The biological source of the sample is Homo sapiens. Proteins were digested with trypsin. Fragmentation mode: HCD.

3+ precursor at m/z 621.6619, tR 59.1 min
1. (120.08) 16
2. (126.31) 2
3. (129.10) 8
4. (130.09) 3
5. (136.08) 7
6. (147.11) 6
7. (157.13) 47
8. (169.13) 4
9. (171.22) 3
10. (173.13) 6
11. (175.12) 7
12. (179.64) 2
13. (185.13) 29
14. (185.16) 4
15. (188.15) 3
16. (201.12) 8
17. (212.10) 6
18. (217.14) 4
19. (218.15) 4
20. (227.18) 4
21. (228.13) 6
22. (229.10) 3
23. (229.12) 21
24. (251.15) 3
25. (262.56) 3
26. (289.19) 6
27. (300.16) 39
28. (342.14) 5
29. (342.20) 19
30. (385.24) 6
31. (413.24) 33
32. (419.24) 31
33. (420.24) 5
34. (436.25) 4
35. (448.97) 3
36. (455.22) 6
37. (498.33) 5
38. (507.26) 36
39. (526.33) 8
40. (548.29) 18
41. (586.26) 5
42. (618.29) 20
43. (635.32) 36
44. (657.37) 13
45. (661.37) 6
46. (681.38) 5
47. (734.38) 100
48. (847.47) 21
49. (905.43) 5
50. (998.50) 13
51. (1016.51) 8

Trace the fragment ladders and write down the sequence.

Precursor at m/z 621.6619 and 3+, hence neutral mass 1861.964 Da.

y ions: C-terminus first, starting mass water plus a proton (19.018):
y1 147.11: +128.09 = K
y2 218.15: +71.04 = A
y3 289.19: +71.04 = A
y4 420.24: +131.05 = M
y5 507.26: +87.02 = S
y6 635.32: +128.06 = Q
y7 734.38: +99.06 = V
y8 847.47: +113.09 = L/I
The whole peptide (MH+) lies 1015.50 above the last y ion, matching an unread stretch

b ladder, starting at 1.007 for a proton, read from the N-terminus:
b2 185.13: +184.12 = a gap that fits A + L/I (order open)
b3 300.16: +115.03 = D
b4 413.24: +113.08 = L/I
b5 526.33: +113.09 = L/I
b6 657.37: +131.04 = M
b? 1016.51: +359.14 = an unread stretch

Sequence with mass gaps: {184.12}DLLM{359.14}LVQSMAAK. Any L could be I.

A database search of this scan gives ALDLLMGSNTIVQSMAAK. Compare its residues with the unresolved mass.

184.12 = AL (calculated 184.121)
359.14 = GSNT (calculated 359.144)
Peptide mass: 1861.964 Da (calculated).

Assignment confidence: confident, 99%
Marked peaks: y1 147.11; y2 218.15; y3 289.19; y4 420.24; y5 507.26; y6 635.32; y7 734.38; y8 847.47; b2 185.13; b3 300.16; b4 413.24; b5 526.33; b6 657.37; b10 1016.51; y1-H2O 129.10; y1-NH3 130.09; y2-NH3 201.12; y6-NH3 618.29; b10-H2O 998.50; a2 157.13; a4 385.24; a5 498.33; int. LL 227.18; int. VQ 228.13; int. LD 229.12; int. LDL 342.20